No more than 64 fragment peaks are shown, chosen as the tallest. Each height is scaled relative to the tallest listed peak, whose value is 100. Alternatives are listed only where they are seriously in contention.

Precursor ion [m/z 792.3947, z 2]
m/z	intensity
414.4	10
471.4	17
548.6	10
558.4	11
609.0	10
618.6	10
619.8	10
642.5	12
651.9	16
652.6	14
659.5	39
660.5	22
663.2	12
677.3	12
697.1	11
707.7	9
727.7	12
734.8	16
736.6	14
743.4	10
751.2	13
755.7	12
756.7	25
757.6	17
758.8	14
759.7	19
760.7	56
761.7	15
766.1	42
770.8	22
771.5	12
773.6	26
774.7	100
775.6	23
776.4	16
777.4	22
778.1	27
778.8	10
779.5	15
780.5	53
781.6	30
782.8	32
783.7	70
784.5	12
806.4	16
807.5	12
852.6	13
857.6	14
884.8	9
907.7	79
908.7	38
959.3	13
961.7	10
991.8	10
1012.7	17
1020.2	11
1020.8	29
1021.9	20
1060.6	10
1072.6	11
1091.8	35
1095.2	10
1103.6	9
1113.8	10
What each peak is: {"y4": 414.4, "y5": 471.4, "y6": 558.4, "y7": 659.5, "y8": 760.7, "y9": 907.7, "y10": 1020.8, "y11": 1091.8, "y7-NH3": 642.5, "precursor-H2O^2": 783.7, "y8 isotope": 761.7, "y9 isotope": 908.7, "y10 isotope": 1021.9}
Proposed peptide: YGNGTAIFTTSGPAAR [0.99]
Modified residues: none
Chemical formula: C69H106N20O23
Mass error: +0.6 ppm
Backbone bonds with an ion: 8 of 15
Measured neutral mass: 1582.775 Da

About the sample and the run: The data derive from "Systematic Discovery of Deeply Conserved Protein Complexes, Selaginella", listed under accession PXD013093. The sample originates from Selaginella moellendorffii. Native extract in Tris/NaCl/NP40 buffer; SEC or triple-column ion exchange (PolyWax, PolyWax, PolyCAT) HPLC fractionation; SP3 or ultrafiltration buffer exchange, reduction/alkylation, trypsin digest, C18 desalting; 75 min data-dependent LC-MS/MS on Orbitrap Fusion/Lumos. Experimental condition: run type: fraction series; material: green tissue; extract: native protein extract, size exclusion chromatography; fraction: SEC fraction 12. The protease here was trypsin. MS instrument: Orbitrap Fusion Lumos. Fragment masses are of low resolution, good to about 0.5 m/z.